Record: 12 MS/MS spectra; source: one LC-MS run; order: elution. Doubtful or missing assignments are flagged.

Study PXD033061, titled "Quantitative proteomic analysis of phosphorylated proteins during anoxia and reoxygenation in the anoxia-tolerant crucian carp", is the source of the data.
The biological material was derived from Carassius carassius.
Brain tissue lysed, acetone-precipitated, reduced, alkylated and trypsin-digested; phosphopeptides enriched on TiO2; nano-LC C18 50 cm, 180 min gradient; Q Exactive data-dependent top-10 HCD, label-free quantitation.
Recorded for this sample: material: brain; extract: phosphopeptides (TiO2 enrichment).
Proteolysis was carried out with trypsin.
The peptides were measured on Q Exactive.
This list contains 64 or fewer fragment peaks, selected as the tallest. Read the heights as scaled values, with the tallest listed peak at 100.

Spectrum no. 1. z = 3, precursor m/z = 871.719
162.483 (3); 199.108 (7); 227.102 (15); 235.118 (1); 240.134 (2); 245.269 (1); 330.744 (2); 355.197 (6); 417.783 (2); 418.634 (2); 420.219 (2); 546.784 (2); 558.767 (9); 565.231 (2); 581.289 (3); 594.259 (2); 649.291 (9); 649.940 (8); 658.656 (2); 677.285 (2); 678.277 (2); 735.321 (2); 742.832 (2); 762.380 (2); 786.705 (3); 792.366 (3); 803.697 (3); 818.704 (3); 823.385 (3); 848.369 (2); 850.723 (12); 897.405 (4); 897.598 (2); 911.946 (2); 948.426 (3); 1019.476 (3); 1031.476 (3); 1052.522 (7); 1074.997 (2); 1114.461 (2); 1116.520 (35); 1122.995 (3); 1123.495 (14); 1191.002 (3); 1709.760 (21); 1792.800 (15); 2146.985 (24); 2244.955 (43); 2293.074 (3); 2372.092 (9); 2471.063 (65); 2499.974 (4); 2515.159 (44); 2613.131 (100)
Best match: AAPEPEKT(+79.97)PETEHPAGELPEM(+15.99)EK
ID confidence: highly likely
Not ruled out: AAPEPEKTPET(+79.97)EHPAGELPEM(+15.99)EK - less likely
Peak identities for the first candidate:
199.108 int(PE-CO)
227.102 int(PE)
235.118 int(HP)
240.134 b3+
355.197 int(PEK)
558.767 y10++
649.291 y5+
762.380 y6+
948.426 y8+
1019.476 y9+
1031.476 b19++
1052.522 y10-CH4SO+
1114.461 y19-NH3++
1116.520 y10+
1122.995 y19++
1709.760 y15+
1792.800 y16-H3PO4+
2146.985 y19-H3PO4+
2244.955 y19+
2471.063 y21+
2613.131 precursor+

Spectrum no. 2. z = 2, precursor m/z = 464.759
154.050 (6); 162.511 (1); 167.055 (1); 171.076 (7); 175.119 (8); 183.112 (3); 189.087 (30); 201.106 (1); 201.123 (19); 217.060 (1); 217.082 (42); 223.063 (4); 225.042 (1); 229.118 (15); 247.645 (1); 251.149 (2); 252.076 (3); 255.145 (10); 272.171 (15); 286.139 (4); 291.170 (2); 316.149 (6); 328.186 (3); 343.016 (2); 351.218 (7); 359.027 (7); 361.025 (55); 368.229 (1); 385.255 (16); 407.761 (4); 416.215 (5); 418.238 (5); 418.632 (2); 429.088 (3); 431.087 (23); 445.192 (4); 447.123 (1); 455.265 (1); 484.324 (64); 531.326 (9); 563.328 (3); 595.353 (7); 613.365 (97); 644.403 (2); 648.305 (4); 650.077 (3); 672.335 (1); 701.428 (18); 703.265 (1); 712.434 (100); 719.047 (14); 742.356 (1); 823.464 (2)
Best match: SEVEVLPR
ID confidence: almost certain
Peak identities:
175.119 y1+
189.087 a2+
201.123 int(EV-CO)
217.082 b2+
229.118 int(EV)
255.145 y2-NH3+
272.171 y2+
316.149 b3+
328.186 int(VEV)
368.229 y3-NH3+
385.255 y3+
445.192 b4+
484.324 y4+
595.353 y5-H2O+
613.365 y5+
712.434 y6+
823.464 y7-H2O+

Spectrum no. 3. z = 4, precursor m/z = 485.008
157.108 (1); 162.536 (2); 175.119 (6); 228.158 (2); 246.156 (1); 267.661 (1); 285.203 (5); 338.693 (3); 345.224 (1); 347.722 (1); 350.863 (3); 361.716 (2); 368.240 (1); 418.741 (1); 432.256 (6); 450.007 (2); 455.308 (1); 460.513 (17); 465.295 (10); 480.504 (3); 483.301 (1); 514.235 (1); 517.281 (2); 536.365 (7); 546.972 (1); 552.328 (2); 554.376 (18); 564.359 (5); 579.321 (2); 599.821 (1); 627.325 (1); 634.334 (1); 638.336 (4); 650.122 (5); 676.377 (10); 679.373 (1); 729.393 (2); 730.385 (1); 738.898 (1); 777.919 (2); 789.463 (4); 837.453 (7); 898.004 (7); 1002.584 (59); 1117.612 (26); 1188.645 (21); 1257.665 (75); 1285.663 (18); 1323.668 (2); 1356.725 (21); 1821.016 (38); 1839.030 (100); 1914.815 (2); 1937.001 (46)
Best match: RKPTVS(+79.97)ADGRLPFSVAR
ID confidence: highly likely
Not ruled out: RKPT(+79.97)VSADGRLPFSVAR - less likely
Peak identities for the first candidate:
157.108 y1-H2O+
175.119 y1+
246.156 y2+
285.203 b2+
338.693 y6++
345.224 y3+
361.716 b7-H3PO4++
432.256 y4+
455.308 a4+
460.513 precursor-H3PO4++++
465.295 b4-H2O+
480.504 precursor-H2O++++
483.301 b4+
564.359 b5-H2O+
579.321 y5+
676.377 y6+
729.393 y14-H3PO4++
777.919 y15-H3PO4++
789.463 y7+
837.453 b8-H3PO4+
1002.584 y9+
1117.612 y10+
1188.645 y11+
1257.665 y12-H3PO4+
1937.001 precursor+

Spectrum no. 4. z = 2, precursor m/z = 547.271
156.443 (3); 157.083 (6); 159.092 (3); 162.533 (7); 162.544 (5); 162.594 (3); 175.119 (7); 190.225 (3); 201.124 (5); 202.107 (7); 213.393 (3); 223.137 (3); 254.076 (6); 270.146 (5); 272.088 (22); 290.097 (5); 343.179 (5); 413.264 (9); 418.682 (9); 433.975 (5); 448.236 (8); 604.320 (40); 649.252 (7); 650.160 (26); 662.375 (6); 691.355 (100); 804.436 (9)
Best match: DSSLSGVIC(+57.02)R
ID confidence: almost certain
Peak identities:
175.119 y1+
201.124 int(SL)
272.088 b3-H2O+
290.097 b3+
448.236 y3+
604.320 y5+
691.355 y6+
804.436 y7+

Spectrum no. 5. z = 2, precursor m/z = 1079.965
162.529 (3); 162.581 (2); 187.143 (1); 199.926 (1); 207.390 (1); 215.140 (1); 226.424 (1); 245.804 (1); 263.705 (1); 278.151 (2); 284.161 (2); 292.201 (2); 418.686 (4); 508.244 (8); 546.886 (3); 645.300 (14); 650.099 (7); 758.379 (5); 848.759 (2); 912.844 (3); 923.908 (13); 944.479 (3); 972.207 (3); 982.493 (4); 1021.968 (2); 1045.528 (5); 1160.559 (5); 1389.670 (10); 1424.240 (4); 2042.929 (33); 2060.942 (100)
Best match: TLS(+79.97)GDTDTQDTSVIHTEMK
ID confidence: more likely than not
Not ruled out: TLSGDT(+79.97)DTQDTSVIHTEMK - less likely
Peak identities for the first candidate:
187.143 a2+
215.140 b2+
278.151 y2+
284.161 b3-H3PO4+
508.244 y4+
645.300 y5+
758.379 y6+
923.908 y17-H3PO4++
944.479 y8+
1045.528 y9+
1160.559 y10+
1389.670 y12+

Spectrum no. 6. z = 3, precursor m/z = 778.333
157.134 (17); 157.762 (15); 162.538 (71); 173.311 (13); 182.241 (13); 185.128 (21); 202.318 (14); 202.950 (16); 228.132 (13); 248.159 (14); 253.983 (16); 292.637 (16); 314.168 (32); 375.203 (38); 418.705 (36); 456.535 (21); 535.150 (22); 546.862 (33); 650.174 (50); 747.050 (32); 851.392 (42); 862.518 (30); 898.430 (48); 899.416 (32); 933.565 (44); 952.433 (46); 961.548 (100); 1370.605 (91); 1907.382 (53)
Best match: IAELEEEQS(+79.97)QGSTTNSDWTK
ID confidence: more likely than not
Not ruled out: IAELEEEQSQGS(+79.97)TTNSDWTK - less likely
Peak identities for the first candidate:
157.134 a2+
185.128 b2+
248.159 y2+
314.168 b3+
851.392 y7+
952.433 y8+

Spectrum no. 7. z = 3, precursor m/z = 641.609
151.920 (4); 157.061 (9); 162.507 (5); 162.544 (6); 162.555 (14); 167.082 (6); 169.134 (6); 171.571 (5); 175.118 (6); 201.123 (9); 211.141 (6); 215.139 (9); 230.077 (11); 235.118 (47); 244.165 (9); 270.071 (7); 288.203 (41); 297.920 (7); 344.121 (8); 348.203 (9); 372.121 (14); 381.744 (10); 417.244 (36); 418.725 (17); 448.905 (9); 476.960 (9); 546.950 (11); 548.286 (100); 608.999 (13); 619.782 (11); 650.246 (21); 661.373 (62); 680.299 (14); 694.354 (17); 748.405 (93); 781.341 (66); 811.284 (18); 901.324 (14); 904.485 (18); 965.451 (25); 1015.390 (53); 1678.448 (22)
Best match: NDSNHEGGFGC(+57.02)SLMELR
ID confidence: almost certain
Peak identities:
175.118 y1+
201.123 int(SL)
230.077 b2+
288.203 y2+
417.244 y3+
548.286 y4+
661.373 y5+
748.405 y6+
811.284 b8+
965.451 y8+
1015.390 b10+

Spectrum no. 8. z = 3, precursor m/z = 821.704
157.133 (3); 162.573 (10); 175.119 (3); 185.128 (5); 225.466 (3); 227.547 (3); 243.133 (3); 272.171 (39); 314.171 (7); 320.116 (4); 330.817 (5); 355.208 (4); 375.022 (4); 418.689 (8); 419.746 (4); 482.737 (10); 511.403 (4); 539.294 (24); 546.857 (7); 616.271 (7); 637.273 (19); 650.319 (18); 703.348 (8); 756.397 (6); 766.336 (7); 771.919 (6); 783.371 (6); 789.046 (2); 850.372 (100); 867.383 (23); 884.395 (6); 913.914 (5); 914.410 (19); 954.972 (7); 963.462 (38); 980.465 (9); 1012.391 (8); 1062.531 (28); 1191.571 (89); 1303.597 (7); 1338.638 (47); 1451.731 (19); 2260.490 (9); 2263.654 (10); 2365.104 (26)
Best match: RNEESPHIVEFLMEDPST(+79.97)PR
ID confidence: almost certain
Peak identities:
175.119 y1+
272.171 y2+
355.208 y3-H3PO4+
539.294 y5-H3PO4+
616.271 b5+
637.273 y5+
783.371 y7-H3PO4+
789.046 precursor-H3PO4+++
850.372 b7+
867.383 y14-NH3++
913.914 b15++
914.410 y8-H3PO4+
963.462 b8+
1012.391 y8+
1062.531 b9+
1191.571 b10+
1303.597 y11-H3PO4+
1338.638 b11+
1451.731 b12+

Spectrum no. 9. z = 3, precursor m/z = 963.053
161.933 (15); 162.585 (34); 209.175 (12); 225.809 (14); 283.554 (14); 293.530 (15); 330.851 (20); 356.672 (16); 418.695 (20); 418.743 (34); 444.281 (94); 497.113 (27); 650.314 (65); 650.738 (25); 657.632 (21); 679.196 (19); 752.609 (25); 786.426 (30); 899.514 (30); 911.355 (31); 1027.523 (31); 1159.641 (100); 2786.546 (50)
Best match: KQGS(+79.97)IDSDMEDS(+79.97)DC(+57.02)PYIENVPSIK
ID confidence: less likely
Not ruled out: KQGSIDS(+79.97)DMEDS(+79.97)DC(+57.02)PYIENVPSIK - less likely; KQGS(+79.97)IDS(+79.97)DMEDSDC(+57.02)PYIENVPSIK - less likely
Peak identities for the first candidate:
444.281 y4+
786.426 y7+
899.514 y8+
911.355 b8+
1159.641 y10+

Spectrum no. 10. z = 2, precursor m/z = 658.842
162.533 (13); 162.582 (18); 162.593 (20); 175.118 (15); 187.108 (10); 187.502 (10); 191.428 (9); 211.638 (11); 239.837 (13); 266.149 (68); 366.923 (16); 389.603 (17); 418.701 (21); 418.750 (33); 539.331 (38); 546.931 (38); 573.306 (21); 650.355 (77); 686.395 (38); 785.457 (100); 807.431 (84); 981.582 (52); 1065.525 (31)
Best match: APS(+79.97)PVVFPGLPR
ID confidence: highly likely
Peak identities:
175.118 y1+
539.331 y5+
686.395 y6+
785.457 y7+
981.582 y9+

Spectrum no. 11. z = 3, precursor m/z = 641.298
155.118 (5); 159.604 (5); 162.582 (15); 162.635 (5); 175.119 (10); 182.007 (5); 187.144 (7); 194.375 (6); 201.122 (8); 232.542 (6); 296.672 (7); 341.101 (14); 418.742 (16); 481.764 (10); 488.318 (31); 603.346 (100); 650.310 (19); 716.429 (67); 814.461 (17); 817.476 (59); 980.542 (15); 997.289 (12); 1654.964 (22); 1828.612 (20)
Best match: TS(+79.97)SIADEGTYTLDSIIR
ID confidence: about even
Not ruled out: TSS(+79.97)IADEGTYTLDSIIR - less likely; T(+79.97)SSIADEGTYTLDSIIR - less likely
Peak identities for the first candidate:
175.119 y1+
201.122 int(SI)
481.764 y8-H2O++
488.318 y4+
603.346 y5+
716.429 y6+
817.476 y7+
980.542 y8+

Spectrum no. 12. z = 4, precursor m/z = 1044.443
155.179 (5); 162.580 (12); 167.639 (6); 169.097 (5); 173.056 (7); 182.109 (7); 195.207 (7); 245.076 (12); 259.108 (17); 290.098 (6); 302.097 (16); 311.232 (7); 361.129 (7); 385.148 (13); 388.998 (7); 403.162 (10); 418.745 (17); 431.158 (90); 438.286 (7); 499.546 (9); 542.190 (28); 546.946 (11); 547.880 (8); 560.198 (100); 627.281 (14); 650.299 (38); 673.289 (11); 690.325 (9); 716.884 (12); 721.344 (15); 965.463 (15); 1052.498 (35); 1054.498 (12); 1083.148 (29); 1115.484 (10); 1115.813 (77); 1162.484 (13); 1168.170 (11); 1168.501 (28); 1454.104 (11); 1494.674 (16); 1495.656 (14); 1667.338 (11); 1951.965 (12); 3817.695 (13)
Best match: (-17.03)-QFGDEIGT(+79.97)PASTGFEYSSFKDEHSPVMDSPFSSSGGQAK
ID confidence: less likely
Not ruled out: (-17.03)-QFGDEIGTPASTGFEYSSFKDEHS(+79.97)PVMDSPFSSSGGQAK - less likely; (-17.03)-QFGDEIGTPASTGFEYS(+79.97)SFKDEHSPVMDSPFSSSGGQAK - less likely; (-17.03)-QFGDEIGTPASTGFEYSS(+79.97)FKDEHSPVMDSPFSSSGGQAK - less likely
Peak identities for the first candidate:
169.097 int(PA)
173.056 int(GD)
245.076 int(DE)
259.108 b2+
302.097 int(GDE)
403.162 a4+
431.158 b4+
542.190 b5-H2O+
560.198 b5+
627.281 int(PVMDSP)
673.289 b6+
690.325 y14-H2O++
721.344 y8+
965.463 y10+
1052.498 y11+
1115.484 b21-H3PO4++
1168.170 y33+++
1168.501 y33+++ isotope
1494.674 y15+